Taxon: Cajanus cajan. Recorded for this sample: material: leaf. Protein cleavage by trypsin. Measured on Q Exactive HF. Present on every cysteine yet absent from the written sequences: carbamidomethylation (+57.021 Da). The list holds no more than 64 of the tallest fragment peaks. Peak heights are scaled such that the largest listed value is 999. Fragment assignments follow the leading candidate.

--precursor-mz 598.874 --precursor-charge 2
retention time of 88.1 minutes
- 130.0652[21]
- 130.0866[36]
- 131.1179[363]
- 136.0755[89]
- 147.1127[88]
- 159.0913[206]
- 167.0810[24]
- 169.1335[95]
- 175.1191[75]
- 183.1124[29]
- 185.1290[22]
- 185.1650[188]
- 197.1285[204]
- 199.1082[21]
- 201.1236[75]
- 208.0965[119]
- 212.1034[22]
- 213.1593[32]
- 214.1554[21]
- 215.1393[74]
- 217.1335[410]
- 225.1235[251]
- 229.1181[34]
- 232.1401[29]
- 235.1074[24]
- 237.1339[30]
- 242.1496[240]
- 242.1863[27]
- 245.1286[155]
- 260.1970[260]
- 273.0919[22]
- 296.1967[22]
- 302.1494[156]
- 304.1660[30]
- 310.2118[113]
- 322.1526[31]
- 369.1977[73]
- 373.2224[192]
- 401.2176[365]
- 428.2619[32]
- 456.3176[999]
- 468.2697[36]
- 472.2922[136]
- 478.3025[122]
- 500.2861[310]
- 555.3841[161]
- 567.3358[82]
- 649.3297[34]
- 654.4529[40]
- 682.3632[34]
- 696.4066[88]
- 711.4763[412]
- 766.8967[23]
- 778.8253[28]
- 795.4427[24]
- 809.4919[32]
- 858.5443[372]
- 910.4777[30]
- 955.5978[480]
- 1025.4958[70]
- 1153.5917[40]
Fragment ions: y_1 +K 147.11 | y_2 +I 260.20 | y_4 +PV 456.32 | y_5 +V 555.38 | y_6 +V 654.45 | y_7 +G 711.48 | y_8 +F 858.54 | y_9 +P 955.60 | y_9(2+) 478.30 | b_2 +LQ 242.15 | y_1-17 130.09 | y_2-18 242.19 | b_2-17 225.12 | a_2 214.16 | internal-VP-28 169.13 | internal-VI-28 185.17 | internal-VP 197.13 | internal-VI 213.16 | internal-PF-28 217.13 | internal-PF 245.13 | internal-VVP 296.20 | internal-PFG 302.15 | internal-FGV 304.17 | internal-PVI 310.21 | internal-PFGV 401.22 | internal-PFGVV 500.29
Proposed sequence: LQPFGVVPVIK (0.99)
Formula: C59H97N13O13
Share of listed intensity explained: 71%
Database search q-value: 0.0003
Organism: Cajanus cajan